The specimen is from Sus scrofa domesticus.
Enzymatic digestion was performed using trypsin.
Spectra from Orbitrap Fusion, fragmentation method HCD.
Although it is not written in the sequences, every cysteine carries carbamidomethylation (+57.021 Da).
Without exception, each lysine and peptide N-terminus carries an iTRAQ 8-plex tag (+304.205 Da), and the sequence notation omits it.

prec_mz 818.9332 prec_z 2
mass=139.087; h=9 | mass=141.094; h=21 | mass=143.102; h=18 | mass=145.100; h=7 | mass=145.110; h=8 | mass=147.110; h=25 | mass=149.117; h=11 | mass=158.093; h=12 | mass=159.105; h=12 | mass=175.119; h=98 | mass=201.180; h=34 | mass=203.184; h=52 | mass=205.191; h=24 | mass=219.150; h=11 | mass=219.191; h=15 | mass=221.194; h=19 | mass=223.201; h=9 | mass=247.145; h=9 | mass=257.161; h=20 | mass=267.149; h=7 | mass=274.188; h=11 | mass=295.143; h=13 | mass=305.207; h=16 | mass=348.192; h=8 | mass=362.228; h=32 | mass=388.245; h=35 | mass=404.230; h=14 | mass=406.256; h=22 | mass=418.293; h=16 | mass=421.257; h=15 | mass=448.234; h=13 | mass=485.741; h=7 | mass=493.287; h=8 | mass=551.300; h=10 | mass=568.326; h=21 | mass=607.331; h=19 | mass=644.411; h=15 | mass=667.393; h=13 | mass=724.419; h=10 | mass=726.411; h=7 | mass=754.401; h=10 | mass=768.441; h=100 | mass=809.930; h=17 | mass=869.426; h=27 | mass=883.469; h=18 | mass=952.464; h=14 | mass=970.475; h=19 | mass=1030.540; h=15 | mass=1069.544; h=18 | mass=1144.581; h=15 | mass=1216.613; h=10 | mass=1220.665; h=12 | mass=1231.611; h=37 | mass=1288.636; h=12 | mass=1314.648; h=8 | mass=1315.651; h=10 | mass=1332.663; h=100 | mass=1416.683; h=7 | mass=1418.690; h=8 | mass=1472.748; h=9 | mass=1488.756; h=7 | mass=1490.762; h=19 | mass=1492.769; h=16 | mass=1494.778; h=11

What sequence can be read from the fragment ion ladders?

At charge 2+, a precursor m/z of 818.9332 gives a neutral mass of 1635.852 Da.

y-ion ladder, read starting at the C-terminus, from H2O plus a proton (19.018):
y1 175.119: +156.101 = R
y2 274.188: +99.069 = V
y3 421.257: +147.069 = F
y4 568.326: +147.069 = F
y5 667.393: +99.067 = V
y6 768.441: +101.048 = T
y7 883.469: +115.028 = D
y8 1030.540: +147.071 = F
y9 1144.581: +114.041 = N
y10 1231.611: +87.030 = S
From the last y ion to the whole peptide (MH+): 405.25 = T with the terminal +304.21

b ions in order from the N-terminus, measured from a proton (1.007):
b1 406.256: +405.249 = T with the terminal +304.21
b2 493.287: +87.031 = S
b3 607.331: +114.044 = N
b4 754.401: +147.070 = F
b5 869.426: +115.025 = D
b6 970.475: +101.049 = T
b7 1069.544: +99.069 = V
b8 1216.613: +147.069 = F
How far from the last b ion to MH+ minus water? 402.24 = a gap, left open

For the matched peptide, TSNFDTVFFVR, the calculated mass is 1635.856 Da.

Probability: 0.99
Ion assignments: y(1) = 175.119; y(2) = 274.188; y(3) = 421.257; y(4) = 568.326; y(5) = 667.393; y(6) = 768.441; y(7) = 883.469; y(8) = 1030.540; y(9) = 1144.581; y(10) = 1231.611; b(1) = 406.256; b(2) = 493.287; b(3) = 607.331; b(4) = 754.401; b(5) = 869.426; b(6) = 970.475; b(7) = 1069.544; b(8) = 1216.613; y(1)-NH3 = 158.093; y(2)-NH3 = 257.161; y(3)-NH3 = 404.230; y(4)-NH3 = 551.300; b(6)-H2O = 952.464; a(4) = 726.411; prec-H2O^2+ = 809.930; int VF-CO = 219.150; int VF = 247.145; int FF-CO = 267.149; int FF = 295.143; int TVF = 348.192